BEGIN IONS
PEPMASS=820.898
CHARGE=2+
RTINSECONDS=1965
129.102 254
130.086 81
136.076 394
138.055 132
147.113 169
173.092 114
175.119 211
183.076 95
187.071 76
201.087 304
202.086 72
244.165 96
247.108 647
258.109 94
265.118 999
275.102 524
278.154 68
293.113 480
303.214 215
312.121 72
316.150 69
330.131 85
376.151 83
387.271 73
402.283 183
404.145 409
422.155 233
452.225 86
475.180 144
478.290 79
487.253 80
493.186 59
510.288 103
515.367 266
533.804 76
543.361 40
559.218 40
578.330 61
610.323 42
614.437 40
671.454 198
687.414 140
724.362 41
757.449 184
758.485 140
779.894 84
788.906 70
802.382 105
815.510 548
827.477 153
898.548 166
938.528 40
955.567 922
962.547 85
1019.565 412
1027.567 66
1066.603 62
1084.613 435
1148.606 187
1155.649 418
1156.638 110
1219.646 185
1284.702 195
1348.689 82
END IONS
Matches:
- EYEAEGM(ox)GSGVIVRK, 99%
Chemical formula: C69H113N19O25S
Theoretical neutral mass: 1639.7876 Da
Matched intensity: 76%
Backbone bonds with an ion: 13 of 14
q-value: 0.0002
Residues whose order the peaks leave open: E1-Y2
Peak identities:
* 147.113 = y1
* 303.214 = y2
* 402.283 = y3
* 515.367 = y4
* 614.437 = y5
* 671.454 = y6
* 758.485 = y7
* 815.510 = y8
* 962.547 = y9
* 1019.565 = y10
* 510.288 = y10++
* 1148.606 = y11
* 1219.646 = y12
* 610.323 = y12++
* 1348.689 = y13
* 293.113 = b2
* 422.155 = b3
* 129.102 = y1-H2O
* 130.086 = y1-NH3
* 898.548 = y9-CH4SO
* 955.567 = y10-CH4SO
* 478.290 = y10-CH4SO++
* 1084.613 = y11-CH4SO
* 1155.649 = y12-CH4SO
* 578.330 = y12-CH4SO++
* 275.102 = b2-H2O
* 404.145 = b3-H2O
* 475.180 = b4-H2O
* 265.118 = a2
* 788.906 = precursor-CH4SO++
* 173.092 = internal EA-CO
* 183.076 = internal EA-H2O
* 187.071 = internal EG
* 201.087 = internal EA
* 258.109 = internal AEG
* 312.121 = internal EAE-H2O
* 330.131 = internal EAE
* 136.076 = Imm-Y

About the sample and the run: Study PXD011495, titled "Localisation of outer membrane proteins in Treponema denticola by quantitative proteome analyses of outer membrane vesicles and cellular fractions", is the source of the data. The sample under study is from Treponema denticola ATCC 35405. Sample details: strain: ATCC 35405. Proteolysis: trypsin. What were the spectra measured on? Q Exactive.